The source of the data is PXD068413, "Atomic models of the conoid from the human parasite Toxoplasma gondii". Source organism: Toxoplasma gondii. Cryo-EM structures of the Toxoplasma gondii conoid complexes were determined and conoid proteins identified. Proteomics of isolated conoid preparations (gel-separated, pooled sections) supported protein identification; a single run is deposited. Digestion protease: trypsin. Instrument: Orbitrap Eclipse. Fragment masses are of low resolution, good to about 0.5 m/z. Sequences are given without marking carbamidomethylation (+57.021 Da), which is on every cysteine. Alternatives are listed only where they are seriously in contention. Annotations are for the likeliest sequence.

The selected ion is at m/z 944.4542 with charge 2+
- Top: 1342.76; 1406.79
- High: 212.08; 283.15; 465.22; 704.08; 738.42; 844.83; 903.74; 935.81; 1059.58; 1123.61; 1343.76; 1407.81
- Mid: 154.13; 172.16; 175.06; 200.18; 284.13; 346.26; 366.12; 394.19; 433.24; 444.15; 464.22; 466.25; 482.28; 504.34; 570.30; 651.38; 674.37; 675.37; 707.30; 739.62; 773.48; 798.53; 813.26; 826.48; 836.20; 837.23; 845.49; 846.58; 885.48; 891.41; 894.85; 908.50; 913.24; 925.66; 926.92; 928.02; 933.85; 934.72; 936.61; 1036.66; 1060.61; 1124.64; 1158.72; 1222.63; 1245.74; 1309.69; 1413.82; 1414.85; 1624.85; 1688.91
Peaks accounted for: 172.16 [a2]; 175.06 [y1]; 200.18 [b2]; 346.26 [y3]; 394.19 [b4-NH3]; 433.24 [y4]; 464.22 [b5-H2O]; 465.22 [b5-NH3]; 466.25 [b5-NH3 isotope]; 482.28 [b5]; 504.34 [y5]; 651.38 [y6]; 704.08 [y14^2]; 738.42 [y7]; 844.83 [y17^2]; 891.41 [y9-NH3]; 908.50 [y9]; 935.81 [prec-H2O^2]; 1036.66 [y10]; 1123.61 [y11]; 1124.64 [y11 isotope]; 1222.63 [y12]; 1309.69 [y13]; 1406.79 [y14]; 1407.81 [y14 isotope]; 1688.91 [y17]
Sequence: QAPNAPSVSQAVSM(+15.99)ASGNR - 0.99
Molecular formula: C75H126N26O29S
Theoretical neutral mass: 1886.8905 Da
Mass error: +1.8 ppm
Intensity explained: 48%
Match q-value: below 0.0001
Order not shown by the fragments: Q1-A2, P3-A5, A11-V12, G17-N18